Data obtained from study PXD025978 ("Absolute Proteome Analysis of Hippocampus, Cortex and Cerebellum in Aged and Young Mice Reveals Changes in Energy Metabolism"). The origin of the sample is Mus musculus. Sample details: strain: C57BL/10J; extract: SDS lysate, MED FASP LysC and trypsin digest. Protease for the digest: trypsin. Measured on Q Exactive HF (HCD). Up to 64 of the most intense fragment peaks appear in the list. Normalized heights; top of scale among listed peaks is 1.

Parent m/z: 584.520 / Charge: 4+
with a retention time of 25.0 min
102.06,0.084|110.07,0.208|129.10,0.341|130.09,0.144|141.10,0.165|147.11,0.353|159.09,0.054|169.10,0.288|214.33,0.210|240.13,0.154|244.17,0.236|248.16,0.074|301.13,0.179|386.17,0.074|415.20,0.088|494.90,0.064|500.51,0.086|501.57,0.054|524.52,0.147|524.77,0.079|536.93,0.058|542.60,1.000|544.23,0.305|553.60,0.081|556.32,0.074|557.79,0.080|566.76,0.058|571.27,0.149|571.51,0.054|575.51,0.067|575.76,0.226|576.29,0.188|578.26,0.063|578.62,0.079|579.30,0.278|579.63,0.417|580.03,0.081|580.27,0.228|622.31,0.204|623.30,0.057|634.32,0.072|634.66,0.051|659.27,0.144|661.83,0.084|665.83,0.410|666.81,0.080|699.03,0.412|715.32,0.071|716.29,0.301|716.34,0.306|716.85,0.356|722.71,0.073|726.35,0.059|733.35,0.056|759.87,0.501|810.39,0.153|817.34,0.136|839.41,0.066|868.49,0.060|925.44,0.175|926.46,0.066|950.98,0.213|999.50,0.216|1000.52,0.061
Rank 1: REEEN[Deamidated]GTSTSEHVRNSSWTK - 98%
PTMs: deamidation on N5 | Intensity explained: 38% | Cleavages seen: 11 of 19 | Protein: Ral GTPase-activating protein subunit alpha-1 (Ralgapa1, Q6GYP7) | Protein's organism: Mus musculus | Precursor neutral mass: 2334.051 Da | Residues the ladder does not order: R1-E3, H12-W18
Matched peaks:
102.06,0.084 [imm E]|110.07,0.208 [imm H]|129.10,0.341 [y1-H2O]|130.09,0.144 [y1-NH3]|141.10,0.165 [?]|147.11,0.353 [y1]|159.09,0.054 [imm W]|169.10,0.288 [?]|214.33,0.210 [?]|240.13,0.154 [?]|244.17,0.236 [?]|248.16,0.074 [y2]|301.13,0.179 [?]|386.17,0.074 [?]|415.20,0.088 [b3]|494.90,0.064 [?]|500.51,0.086 [?]|501.57,0.054 [?]|524.52,0.147 [?]|524.77,0.079 [?]|536.93,0.058 [?]|542.60,1.000 [?]|544.23,0.305 [b4]|553.60,0.081 [?]|556.32,0.074 [?]|557.79,0.080 [y9++]|566.76,0.058 [?]|571.27,0.149 [?]|571.51,0.054 [?]|575.51,0.067 [?]|575.76,0.226 [?]|576.29,0.188 [?]|578.26,0.063 [?]|578.62,0.079 [?]|579.30,0.278 [?]|579.63,0.417 [?]|580.03,0.081 [parent-H2O++++]|580.27,0.228 [parent-NH3++++]|622.31,0.204 [y10++]|623.30,0.057 [?]|634.32,0.072 [?]|634.66,0.051 [?]|659.27,0.144 [b5]|661.83,0.084 [?]|665.83,0.410 [y11++]|666.81,0.080 [?]|699.03,0.412 [?]|715.32,0.071 [?]|716.29,0.301 [b6]|716.34,0.306 [y12++]|716.85,0.356 [?]|722.71,0.073 [?]|726.35,0.059 [?]|733.35,0.056 [?]|759.87,0.501 [y13++]|810.39,0.153 [y14++]|817.34,0.136 [b7]|839.41,0.066 [?]|868.49,0.060 [?]|925.44,0.175 [?]|926.46,0.066 [?]|950.98,0.213 [?]|999.50,0.216 [?]|1000.52,0.061 [?]